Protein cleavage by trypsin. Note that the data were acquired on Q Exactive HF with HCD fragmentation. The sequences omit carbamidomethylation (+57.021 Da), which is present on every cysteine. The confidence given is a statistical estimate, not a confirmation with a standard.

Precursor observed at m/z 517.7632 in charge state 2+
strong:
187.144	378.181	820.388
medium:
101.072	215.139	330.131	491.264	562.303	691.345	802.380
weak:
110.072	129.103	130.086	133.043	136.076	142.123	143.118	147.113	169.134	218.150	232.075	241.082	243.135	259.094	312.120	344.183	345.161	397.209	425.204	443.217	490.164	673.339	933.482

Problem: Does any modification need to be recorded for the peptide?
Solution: No, none.

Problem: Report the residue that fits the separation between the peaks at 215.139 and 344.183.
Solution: The observed gap, 129.044, agrees with the residue mass of glutamate (E), 129.043.

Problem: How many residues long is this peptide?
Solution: It contains 9 residues.

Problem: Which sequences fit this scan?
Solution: TLEEAICAK
Probability correct: 0.99

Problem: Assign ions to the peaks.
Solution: [(147.113, "y1"), (218.150, "y2"), (378.181, "y3"), (491.264, "y4"), (562.303, "y5"), (691.345, "y6"), (820.388, "y7"), (215.139, "b2"), (344.183, "b3"), (129.103, "y1-H2O"), (130.086, "y1-NH3"), (673.339, "y6-H2O"), (802.380, "y7-H2O"), (187.144, "a2"), (232.075, "internal-CA"), (241.082, "internal-EE-H2O"), (243.135, "internal-LE"), (259.094, "internal-EE"), (312.120, "internal-EEA-H2O"), (330.131, "internal-EEA"), (345.161, "internal-AIC"), (443.217, "internal-LEEA"), (133.043, "C(cam) immonium")]

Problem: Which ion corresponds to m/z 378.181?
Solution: Ion y3 is the peak at m/z 378.181: the last 3 residues (CAK), charge 1+.

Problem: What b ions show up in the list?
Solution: b2 and b3.

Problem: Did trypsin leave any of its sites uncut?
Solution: There are none.